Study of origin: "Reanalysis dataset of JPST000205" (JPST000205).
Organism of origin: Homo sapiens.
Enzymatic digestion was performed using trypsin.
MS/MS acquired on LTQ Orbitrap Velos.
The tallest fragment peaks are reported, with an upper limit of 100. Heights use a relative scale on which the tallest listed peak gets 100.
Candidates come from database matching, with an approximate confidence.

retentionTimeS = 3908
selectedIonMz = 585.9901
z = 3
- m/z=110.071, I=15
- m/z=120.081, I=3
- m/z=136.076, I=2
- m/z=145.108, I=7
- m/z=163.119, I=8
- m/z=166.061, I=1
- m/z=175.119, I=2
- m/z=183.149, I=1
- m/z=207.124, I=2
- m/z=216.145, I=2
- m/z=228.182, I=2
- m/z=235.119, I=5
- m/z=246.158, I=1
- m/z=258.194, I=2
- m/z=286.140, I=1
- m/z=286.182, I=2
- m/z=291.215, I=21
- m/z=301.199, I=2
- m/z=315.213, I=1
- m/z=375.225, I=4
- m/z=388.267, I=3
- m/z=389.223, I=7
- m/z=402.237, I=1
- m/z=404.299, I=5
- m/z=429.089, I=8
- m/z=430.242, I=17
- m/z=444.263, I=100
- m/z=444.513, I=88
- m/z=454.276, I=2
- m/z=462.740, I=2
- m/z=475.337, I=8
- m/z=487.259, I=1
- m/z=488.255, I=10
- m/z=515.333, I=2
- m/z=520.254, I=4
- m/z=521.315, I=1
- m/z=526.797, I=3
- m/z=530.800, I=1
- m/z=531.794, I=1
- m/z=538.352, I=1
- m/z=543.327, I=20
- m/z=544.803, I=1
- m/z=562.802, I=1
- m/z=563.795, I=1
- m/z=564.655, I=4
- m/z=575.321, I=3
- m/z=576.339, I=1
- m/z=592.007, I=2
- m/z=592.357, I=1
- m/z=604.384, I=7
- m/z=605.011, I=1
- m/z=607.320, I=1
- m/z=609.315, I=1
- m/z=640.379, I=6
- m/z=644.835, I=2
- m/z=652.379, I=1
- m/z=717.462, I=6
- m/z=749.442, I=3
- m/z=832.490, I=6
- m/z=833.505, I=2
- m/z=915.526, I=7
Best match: [iTRAQ4plex]-AVDIPHM[Oxidation]DIEALK[iTRAQ4plex] (confidence 0.99)
Formula: C72[13C]6H130N18[15N]2O23S; Mass error: +0.2 ppm; Explained intensity: 36%; Backbone bonds with an ion: 12 of 12; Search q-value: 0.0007; Source protein: Large ribosomal subunit protein uL1 (RPL10A, P62906); Location: 79-91; Species: Homo sapiens; Neutral mass: 1754.948 Da; Stretches of unproven order: none
Matched peaks:
- y1, 291.22
- b4, 543.33
- b3, 430.24
- imm(H), 110.07
- y3, 475.34
- cleaved tag, 145.11
- b6 2+, 389.22
- y4, 604.38
- y7-CH4SO, 915.53
- y6, 832.49
- b5, 640.38
- y5, 717.46
- y2, 404.30
- b8 2+, 520.25
- parent-CH4SO 3+, 564.66
- y9-CH4SO 2+, 575.32
- b1, 216.15
- y6 M+1, 833.51
- b7 2+, 462.74
- a4, 515.33
- b2, 315.21
- y9 2+, 607.32